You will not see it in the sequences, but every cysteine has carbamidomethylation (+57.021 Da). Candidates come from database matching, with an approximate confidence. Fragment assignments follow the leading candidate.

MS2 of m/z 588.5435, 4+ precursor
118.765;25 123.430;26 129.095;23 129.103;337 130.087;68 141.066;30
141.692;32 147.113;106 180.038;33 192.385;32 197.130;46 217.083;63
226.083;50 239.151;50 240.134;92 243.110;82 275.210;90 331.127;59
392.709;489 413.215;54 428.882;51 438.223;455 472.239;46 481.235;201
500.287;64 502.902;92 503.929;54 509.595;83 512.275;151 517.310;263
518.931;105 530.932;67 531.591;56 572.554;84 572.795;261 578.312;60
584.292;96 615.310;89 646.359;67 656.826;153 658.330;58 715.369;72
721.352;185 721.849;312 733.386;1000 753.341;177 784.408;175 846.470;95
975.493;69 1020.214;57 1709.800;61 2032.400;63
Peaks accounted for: y1 = 147.113, y2 = 275.210, y4 = 517.310, y5 = 646.359, y6 = 733.386, y7 = 846.470, b6 = 784.408, b6++ = 392.709, b10++ = 615.310, b12++ = 753.341, y1-H2O = 129.103, y1-NH3 = 130.087, y4-NH3 = 500.287, y6-H2O = 715.369, b8-H2O++ = 512.275, precursor-NH3++++ = 584.292, internal-SE = 217.083, internal-NQ = 243.110, internal-SEN = 331.127
Putative peptide: RRVQEDKEMGM[Oxidation]EISENQKK
Posterior probability: 0.90
Not ruled out: RRVQEDKEM[Oxidation]GMEISENQKK, probability 0.10
Positional isomers that this scan does not fully resolve.
Chemical formula: C94H163N31O35S2 | Theoretical neutral mass: 2350.1369 Da | Observed mass: 2350.145 Da | Residues the ladder does not order: R1-D6, K7-G10, M11-E12, N16-Q17

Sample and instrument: Organism: Homo sapiens. Digestion of the proteins employed trypsin. Spectra were acquired by HCD fragmentation.